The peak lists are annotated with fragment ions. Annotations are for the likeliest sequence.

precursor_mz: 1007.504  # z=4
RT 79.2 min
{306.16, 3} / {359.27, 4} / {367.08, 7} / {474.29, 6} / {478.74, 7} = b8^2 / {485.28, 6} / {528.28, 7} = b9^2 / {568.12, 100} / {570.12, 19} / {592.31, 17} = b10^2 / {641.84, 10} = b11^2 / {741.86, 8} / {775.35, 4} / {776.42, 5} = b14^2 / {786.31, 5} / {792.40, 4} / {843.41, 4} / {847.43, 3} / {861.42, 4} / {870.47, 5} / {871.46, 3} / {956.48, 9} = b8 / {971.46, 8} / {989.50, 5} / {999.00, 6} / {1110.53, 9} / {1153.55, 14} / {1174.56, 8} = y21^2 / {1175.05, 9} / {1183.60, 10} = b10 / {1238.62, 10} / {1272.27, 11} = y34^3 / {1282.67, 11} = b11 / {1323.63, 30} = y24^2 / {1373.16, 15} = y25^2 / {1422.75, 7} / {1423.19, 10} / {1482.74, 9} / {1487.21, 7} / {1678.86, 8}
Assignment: VLEDSRQQVQVVGLQEYLVTCADDVIKM(+15.99)INMGSACR
Chance of being right: 0.30
Not ruled out: VLEDSRQQVQVVGLQEYLVTCADDVIKMINM(+15.99)GSACR, 0.30; anything else, 0.40
Localization is not certain.

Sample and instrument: Organism(s): Mus musculus. Sample conditions: material: nuclear extract; extract: GFP-trap immunoprecipitate. The peptides come from proteins digested with trypsin. Instrument = Q Exactive HF-X; fragmentation = HCD.